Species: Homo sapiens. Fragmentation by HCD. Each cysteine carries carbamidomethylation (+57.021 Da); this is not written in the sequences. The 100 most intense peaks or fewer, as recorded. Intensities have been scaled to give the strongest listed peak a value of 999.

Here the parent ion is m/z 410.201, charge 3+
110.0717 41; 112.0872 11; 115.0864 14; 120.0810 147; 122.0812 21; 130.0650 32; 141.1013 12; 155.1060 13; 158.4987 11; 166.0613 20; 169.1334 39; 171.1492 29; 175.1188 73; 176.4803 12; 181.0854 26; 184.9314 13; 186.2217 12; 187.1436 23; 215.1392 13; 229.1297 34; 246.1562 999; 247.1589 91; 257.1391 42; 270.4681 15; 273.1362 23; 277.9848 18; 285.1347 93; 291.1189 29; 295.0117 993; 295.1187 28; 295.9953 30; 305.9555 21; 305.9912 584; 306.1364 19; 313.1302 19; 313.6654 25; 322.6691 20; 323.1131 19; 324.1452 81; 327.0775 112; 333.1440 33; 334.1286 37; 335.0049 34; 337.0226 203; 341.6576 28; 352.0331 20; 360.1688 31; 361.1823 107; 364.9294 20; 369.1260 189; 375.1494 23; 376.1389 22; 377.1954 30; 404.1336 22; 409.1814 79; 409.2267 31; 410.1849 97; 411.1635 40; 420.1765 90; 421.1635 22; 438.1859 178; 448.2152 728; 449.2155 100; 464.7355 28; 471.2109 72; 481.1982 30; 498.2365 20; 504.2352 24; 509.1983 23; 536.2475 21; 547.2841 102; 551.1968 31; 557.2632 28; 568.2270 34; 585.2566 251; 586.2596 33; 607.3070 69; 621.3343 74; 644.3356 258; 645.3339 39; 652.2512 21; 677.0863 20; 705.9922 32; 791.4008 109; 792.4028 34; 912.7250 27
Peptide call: NWHFPVSDAR [firm, 99%]
Chemical formula: C56H77N17O15; Calculated mass: 1227.5785 Da; Intensity explained: 53%; Cleavages seen: 8 of 9; Protein match: Homeobox protein MOX-1 (MEOX1, P50221); Taxon: Homo sapiens; Measured neutral mass: 1227.581 Da
Matched peaks:
m/z 110.0717: Imm-H
m/z 112.0872: Imm-R-NH3
m/z 120.0810: Imm-F
m/z 175.1188: y1
m/z 229.1297: y2-NH3
m/z 246.1562: y2
m/z 247.1589: y2 M+1
m/z 257.1391: int HF-CO
m/z 273.1362: a2
m/z 285.1347: int HF
m/z 313.6654: y6-H2O²⁺
m/z 322.6691: y6²⁺
m/z 324.1452: int WH
m/z 333.1440: b5-NH3²⁺
m/z 341.6576: b5²⁺
m/z 361.1823: y3
m/z 420.1765: b3-H2O
m/z 421.1635: b3-NH3
m/z 438.1859: b3
m/z 448.2152: y4
m/z 449.2155: y4 M+1
m/z 464.7355: y8²⁺
m/z 471.2109: int WHF
m/z 547.2841: y5
m/z 557.2632: a4
m/z 568.2270: b4-NH3
m/z 585.2566: b4
m/z 586.2596: b4 M+1
m/z 644.3356: y6
m/z 645.3339: y6 M+1
m/z 791.4008: y7
m/z 792.4028: y7 M+1